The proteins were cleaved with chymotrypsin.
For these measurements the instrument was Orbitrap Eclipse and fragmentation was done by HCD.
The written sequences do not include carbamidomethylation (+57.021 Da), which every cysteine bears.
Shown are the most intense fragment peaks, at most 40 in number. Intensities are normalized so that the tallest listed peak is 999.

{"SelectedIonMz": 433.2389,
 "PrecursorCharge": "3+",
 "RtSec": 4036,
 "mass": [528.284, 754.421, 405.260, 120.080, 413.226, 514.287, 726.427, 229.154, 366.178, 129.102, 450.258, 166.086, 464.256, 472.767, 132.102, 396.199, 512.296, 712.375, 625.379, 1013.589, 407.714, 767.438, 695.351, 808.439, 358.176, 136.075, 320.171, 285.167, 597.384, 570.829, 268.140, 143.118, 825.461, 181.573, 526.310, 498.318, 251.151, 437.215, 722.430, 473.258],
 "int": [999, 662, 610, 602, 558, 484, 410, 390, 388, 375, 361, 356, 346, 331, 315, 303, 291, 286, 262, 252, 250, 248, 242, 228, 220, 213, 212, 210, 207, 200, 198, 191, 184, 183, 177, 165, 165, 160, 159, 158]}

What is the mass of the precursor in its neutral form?
Computed: 1296.695 Da. Method: (m/z − 1.00728) × 3.

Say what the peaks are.
120.080: imm F | 166.086: y1 | 268.140: b2-17 | 285.167: b2 | 366.178: DIH internal | 396.199: b3-17 | 413.226: b3 | 437.215: ADIH internal | 498.318: a4 | 526.310: b4 | 695.351: b6-17 | 712.375: b6 | 808.439: b7-17 | 825.461: b7

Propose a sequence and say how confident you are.
QRQIADIHVAF 99%

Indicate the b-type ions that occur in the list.
b2, b3, b4, b6 and b7.

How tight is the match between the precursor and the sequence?
We calculate m/z 433.2386, so the error is +0.8 ppm.

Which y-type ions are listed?
y1.

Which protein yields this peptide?
Nesprin-1 (SYNE1, Q8NF91), residues 898 to 908.